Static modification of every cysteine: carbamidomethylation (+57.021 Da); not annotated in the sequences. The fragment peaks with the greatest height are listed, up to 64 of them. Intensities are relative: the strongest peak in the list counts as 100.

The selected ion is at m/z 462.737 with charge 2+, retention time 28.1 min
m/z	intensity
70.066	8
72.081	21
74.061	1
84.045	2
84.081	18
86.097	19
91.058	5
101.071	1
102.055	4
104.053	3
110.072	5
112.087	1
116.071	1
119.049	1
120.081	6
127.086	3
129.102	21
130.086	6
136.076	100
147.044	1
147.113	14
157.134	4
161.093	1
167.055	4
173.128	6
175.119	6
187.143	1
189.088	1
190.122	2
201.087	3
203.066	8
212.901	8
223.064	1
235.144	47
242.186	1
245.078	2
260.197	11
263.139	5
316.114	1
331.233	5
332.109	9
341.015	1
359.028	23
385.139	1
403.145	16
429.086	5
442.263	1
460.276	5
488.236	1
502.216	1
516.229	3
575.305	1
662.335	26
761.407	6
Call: YVSDEALK
Conf.: very strong, 99%
Other candidates: none found
PTMs: none
Chemical formula: C41H65N9O15
Theoretical neutral mass: 923.4600 Da
Backbone bonds with an ion: 7 of 7
Source protein: Serpin domain-containing protein (DPMN_160153, A0A9D4INI1)
Neutral mass: 923.459 Da
Peak assignments: {"72.081": "Imm-V", "84.045": "Imm-E-H2O", "84.081": "Imm-K-NH3", "86.097": "Imm-L/I", "102.055": "Imm-E", "129.102": "y1-H2O", "130.086": "y1-NH3", "136.076": "Imm-Y", "147.113": "y1", "201.087": "internal-EA", "203.066": "internal-SD", "235.144": "a2", "242.186": "y2-H2O", "245.078": "internal-DE", "260.197": "y2", "263.139": "b2", "316.114": "internal-DEA", "331.233": "y3", "332.109": "internal-SDE", "403.145": "internal-SDEA", "442.263": "y4-H2O", "460.276": "y4", "575.305": "y5", "662.335": "y6", "761.407": "y7"}

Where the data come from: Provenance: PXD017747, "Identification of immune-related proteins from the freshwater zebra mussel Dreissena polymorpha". Species sampled: Dreissena polymorpha. Proteolysis: trypsin. Note that the instrument was Q Exactive HF.